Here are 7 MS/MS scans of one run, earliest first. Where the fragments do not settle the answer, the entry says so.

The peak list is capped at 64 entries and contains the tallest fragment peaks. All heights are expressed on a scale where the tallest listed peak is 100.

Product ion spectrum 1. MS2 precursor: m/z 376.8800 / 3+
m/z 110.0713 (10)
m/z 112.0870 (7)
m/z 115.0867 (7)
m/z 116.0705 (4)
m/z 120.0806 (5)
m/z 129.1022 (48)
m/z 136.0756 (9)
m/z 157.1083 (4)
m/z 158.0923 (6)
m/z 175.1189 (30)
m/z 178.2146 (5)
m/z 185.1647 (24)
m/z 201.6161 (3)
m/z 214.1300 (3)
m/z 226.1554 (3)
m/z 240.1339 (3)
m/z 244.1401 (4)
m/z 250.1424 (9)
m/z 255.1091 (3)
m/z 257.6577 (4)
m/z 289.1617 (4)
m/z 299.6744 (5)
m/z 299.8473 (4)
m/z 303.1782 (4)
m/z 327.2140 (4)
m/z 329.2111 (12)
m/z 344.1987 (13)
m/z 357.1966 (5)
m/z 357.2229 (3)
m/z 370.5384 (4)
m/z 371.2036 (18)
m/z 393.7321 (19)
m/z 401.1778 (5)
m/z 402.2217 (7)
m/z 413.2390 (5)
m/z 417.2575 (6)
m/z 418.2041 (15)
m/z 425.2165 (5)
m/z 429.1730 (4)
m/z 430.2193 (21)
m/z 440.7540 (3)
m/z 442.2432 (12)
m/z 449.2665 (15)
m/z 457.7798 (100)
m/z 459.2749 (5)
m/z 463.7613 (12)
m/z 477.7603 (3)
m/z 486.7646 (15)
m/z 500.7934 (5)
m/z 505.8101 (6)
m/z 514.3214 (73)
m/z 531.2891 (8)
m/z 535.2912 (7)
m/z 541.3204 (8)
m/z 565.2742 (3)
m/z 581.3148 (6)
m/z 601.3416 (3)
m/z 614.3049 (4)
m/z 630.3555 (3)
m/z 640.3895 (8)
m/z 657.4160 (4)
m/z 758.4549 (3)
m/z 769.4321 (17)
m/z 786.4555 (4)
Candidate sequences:
#1 RGLDRINER (firm, 99%)
Explained peaks: [(112.0870, "immonium R-NH3"), (157.1083, "y1-H2O"), (158.0923, "y1-NH3"), (175.1189, "y1"), (214.1300, "b2"), (299.6744, "b5²⁺"), (327.2140, "b3"), (344.1987, "y5²⁺"), (371.2036, "precursor-NH3³⁺"), (401.1778, "y3-NH3"), (413.2390, "b7²⁺"), (418.2041, "y3"), (425.2165, "b4-NH3"), (442.2432, "b4"), (477.7603, "b8²⁺"), (486.7646, "y8²⁺"), (531.2891, "y4"), (581.3148, "b5-NH3")]

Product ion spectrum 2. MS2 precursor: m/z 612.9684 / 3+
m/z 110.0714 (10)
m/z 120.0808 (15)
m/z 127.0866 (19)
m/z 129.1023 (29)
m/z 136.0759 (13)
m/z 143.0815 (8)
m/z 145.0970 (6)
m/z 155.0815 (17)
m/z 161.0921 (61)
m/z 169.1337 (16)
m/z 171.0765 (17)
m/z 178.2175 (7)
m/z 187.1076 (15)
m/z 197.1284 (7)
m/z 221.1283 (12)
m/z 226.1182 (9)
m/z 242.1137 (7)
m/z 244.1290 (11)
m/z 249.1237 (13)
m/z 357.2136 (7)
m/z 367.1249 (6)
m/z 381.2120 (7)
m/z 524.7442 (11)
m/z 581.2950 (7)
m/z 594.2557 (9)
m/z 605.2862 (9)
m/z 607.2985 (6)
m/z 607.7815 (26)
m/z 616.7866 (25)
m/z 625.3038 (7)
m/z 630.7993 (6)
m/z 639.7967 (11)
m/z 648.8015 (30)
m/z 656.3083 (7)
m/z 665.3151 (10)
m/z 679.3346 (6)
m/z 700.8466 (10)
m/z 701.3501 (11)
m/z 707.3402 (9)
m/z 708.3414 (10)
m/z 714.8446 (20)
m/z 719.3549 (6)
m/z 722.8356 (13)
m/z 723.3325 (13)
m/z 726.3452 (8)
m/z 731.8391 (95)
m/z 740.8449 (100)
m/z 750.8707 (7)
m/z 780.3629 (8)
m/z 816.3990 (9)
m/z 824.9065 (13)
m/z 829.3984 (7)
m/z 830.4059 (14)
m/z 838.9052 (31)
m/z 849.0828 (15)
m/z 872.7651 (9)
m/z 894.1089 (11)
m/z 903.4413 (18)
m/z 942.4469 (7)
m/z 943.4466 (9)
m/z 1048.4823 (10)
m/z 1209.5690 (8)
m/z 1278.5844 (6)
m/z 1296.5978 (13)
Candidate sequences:
#1 FTPAHATTSSHASPSPVAA (good, 90%)
Explained peaks: [(110.0714, "immonium H"), (120.0808, "immonium F"), (143.0815, "y2-H2O"), (161.0921, "y2"), (169.1337, "internal-PV-CO"), (197.1284, "internal-PV"), (221.1283, "a2"), (249.1237, "b2"), (357.2136, "y4"), (381.2120, "internal-PSPV"), (605.2862, "b12²⁺"), (607.2985, "precursor-NH3³⁺"), (625.3038, "b6"), (639.7967, "b13-H2O²⁺"), (648.8015, "b13²⁺"), (708.3414, "b7-H2O"), (731.8391, "b15-H2O²⁺"), (740.8449, "b15²⁺"), (780.3629, "b16-H2O²⁺"), (838.9052, "b17²⁺"), (1209.5690, "b12"), (1278.5844, "b13-H2O"), (1296.5978, "b13")]

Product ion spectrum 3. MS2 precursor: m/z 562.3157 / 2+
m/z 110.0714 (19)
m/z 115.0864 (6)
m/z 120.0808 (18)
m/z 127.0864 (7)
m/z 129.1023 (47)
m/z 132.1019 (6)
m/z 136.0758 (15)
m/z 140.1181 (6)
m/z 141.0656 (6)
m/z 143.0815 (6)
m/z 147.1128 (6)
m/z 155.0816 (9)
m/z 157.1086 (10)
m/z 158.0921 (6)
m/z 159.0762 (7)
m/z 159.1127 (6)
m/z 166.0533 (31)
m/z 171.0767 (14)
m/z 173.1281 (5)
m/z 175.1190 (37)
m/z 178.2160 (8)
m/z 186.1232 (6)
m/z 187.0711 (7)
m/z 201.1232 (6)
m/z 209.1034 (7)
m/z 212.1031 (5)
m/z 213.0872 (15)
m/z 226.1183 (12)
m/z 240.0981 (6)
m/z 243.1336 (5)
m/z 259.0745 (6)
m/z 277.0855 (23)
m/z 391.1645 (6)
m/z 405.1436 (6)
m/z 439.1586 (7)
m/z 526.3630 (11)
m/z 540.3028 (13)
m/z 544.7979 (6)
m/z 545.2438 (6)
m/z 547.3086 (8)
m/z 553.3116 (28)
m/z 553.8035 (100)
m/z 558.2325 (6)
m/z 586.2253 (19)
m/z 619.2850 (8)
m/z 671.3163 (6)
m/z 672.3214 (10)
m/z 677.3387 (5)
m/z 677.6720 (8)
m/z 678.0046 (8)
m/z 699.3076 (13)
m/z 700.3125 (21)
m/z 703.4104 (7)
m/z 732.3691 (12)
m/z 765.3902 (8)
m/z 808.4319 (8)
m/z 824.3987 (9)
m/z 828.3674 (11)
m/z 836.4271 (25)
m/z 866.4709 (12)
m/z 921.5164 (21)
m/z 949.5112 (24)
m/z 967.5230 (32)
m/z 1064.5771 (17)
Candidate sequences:
#1 RTYSLGSALR (firm, 98%)
Explained peaks: [(136.0758, "immonium Y"), (157.1086, "y1-H2O"), (158.0921, "y1-NH3"), (175.1190, "y1"), (553.3116, "precursor-H2O²⁺"), (553.8035, "precursor-NH3²⁺"), (703.4104, "y7"), (765.3902, "b7"), (808.4319, "a8"), (836.4271, "b8"), (866.4709, "y8"), (921.5164, "a9"), (949.5112, "b9"), (967.5230, "y9")]

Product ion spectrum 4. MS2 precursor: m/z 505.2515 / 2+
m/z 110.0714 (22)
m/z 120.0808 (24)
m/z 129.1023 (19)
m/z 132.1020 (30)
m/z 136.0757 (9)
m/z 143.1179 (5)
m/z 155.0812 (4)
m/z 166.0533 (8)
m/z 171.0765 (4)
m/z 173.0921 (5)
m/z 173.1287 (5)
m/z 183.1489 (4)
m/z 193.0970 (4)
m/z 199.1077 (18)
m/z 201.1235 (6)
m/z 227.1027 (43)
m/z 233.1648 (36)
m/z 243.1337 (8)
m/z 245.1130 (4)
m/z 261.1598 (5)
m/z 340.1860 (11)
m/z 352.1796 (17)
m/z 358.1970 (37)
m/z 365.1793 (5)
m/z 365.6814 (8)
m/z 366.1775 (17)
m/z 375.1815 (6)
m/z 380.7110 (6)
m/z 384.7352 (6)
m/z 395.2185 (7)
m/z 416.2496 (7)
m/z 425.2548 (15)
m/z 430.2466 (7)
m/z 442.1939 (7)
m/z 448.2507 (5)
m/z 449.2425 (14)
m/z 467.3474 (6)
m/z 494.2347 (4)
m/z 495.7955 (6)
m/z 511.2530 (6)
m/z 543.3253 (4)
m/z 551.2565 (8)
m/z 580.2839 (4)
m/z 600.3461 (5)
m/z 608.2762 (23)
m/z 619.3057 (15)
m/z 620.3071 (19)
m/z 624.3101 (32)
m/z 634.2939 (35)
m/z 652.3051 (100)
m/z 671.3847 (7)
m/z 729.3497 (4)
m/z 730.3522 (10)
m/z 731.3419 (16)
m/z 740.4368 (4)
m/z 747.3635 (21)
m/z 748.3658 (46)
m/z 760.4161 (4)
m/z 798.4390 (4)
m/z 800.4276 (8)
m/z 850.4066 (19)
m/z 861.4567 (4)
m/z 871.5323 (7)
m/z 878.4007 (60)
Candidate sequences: unidentified

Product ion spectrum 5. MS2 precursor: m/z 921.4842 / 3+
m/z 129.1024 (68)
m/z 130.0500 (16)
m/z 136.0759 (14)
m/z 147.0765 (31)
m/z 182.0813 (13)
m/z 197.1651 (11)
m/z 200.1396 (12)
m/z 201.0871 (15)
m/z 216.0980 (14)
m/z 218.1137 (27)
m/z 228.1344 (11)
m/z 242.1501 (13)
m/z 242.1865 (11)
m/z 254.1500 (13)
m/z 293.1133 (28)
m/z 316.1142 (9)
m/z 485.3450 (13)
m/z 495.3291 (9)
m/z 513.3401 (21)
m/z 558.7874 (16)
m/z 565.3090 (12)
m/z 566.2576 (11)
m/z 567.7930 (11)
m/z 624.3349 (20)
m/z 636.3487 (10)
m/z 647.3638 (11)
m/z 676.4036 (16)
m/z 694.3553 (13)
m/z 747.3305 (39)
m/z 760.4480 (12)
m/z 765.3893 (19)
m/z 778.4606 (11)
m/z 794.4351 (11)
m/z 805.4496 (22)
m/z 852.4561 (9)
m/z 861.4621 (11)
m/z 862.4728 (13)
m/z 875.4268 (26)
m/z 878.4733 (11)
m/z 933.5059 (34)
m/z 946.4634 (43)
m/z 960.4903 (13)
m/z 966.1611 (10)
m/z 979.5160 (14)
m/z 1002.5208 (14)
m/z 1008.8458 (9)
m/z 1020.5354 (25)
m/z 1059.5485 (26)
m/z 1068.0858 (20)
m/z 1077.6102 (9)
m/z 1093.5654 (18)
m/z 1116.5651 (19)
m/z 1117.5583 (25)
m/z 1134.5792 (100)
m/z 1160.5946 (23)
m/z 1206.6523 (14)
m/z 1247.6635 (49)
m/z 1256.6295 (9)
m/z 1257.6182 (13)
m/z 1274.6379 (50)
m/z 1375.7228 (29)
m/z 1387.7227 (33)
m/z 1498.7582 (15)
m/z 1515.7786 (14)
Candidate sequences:
#1 KIGTIYEGASNIQLNTIAKHIDAEY (good, 90%)
Explained peaks: [(136.0759, "immonium Y"), (182.0813, "y1"), (200.1396, "internal-AK"), (201.0871, "internal-AE"), (216.0980, "internal-NT"), (228.1344, "internal-NI"), (242.1501, "internal-IQ"), (242.1865, "b2"), (293.1133, "y2-H2O"), (316.1142, "internal-DAE"), (485.3450, "a5"), (495.3291, "b5-H2O"), (513.3401, "b5"), (558.7874, "b11-H2O²⁺"), (567.7930, "b11²⁺"), (624.3349, "b12²⁺"), (676.4036, "b6"), (747.3305, "y6"), (805.4496, "b7"), (852.4561, "b16²⁺"), (862.4728, "b8"), (875.4268, "y7"), (933.5059, "b9"), (946.4634, "y8"), (1002.5208, "b10-H2O"), (1020.5354, "b10"), (1059.5485, "y9"), (1068.0858, "b20-H2O²⁺"), (1116.5651, "b11-H2O"), (1117.5583, "b11-NH3"), (1134.5792, "b11"), (1160.5946, "y10"), (1247.6635, "b12"), (1256.6295, "y11-H2O"), (1257.6182, "y11-NH3"), (1274.6379, "y11"), (1375.7228, "b13"), (1387.7227, "y12"), (1498.7582, "y13-NH3"), (1515.7786, "y13")]

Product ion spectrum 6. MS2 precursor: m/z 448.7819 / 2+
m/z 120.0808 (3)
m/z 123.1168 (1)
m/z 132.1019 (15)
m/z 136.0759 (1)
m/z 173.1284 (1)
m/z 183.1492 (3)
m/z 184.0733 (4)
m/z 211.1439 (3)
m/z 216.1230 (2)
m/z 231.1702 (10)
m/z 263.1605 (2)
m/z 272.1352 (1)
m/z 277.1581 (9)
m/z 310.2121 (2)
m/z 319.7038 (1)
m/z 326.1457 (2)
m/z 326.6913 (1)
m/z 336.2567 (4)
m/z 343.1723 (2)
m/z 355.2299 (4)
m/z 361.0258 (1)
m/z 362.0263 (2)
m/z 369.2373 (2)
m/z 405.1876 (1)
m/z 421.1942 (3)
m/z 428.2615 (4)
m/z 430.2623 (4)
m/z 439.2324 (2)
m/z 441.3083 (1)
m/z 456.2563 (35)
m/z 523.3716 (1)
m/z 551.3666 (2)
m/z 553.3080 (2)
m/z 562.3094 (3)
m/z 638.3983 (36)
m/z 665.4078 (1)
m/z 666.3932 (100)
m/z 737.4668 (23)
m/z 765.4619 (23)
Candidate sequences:
#1 DRAIPLVL (good, 95%)
Explained peaks: [(132.1019, "y1"), (183.1492, "internal-IP-CO"), (211.1439, "internal-IP"), (231.1702, "y2"), (272.1352, "b2"), (277.1581, "b5²⁺"), (310.2121, "internal-PLV"), (326.1457, "b3-NH3"), (343.1723, "b3"), (428.2615, "a4"), (439.2324, "b4-NH3"), (441.3083, "y4"), (456.2563, "b4"), (553.3080, "b5"), (638.3983, "a6"), (666.3932, "b6"), (737.4668, "a7"), (765.4619, "b7")]

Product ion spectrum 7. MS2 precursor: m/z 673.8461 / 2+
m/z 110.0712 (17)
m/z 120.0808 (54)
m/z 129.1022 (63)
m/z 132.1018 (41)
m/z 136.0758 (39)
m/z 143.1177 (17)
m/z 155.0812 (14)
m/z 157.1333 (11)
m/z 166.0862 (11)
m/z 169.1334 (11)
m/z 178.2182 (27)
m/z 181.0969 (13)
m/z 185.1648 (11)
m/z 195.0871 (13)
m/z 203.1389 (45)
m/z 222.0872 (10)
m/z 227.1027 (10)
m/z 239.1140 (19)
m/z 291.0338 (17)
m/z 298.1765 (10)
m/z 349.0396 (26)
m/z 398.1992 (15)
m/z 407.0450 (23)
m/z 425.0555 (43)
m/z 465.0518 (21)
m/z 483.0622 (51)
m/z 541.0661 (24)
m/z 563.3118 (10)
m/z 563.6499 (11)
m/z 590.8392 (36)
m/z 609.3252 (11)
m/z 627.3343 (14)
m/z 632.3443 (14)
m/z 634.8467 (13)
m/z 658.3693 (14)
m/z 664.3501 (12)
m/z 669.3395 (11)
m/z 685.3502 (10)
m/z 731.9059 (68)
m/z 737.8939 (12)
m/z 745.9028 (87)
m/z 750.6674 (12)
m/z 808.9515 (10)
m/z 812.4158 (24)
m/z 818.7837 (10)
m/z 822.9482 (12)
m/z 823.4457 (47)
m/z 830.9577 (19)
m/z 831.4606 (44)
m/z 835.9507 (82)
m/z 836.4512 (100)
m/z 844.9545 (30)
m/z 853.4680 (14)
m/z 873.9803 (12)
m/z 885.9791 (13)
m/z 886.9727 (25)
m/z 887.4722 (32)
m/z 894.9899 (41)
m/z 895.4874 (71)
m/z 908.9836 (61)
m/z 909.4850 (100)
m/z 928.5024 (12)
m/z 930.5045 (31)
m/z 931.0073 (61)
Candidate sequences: unknown

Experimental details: The sample originates from Homo sapiens. Protease: none. These are HCD spectra acquired on Orbitrap Fusion Lumos.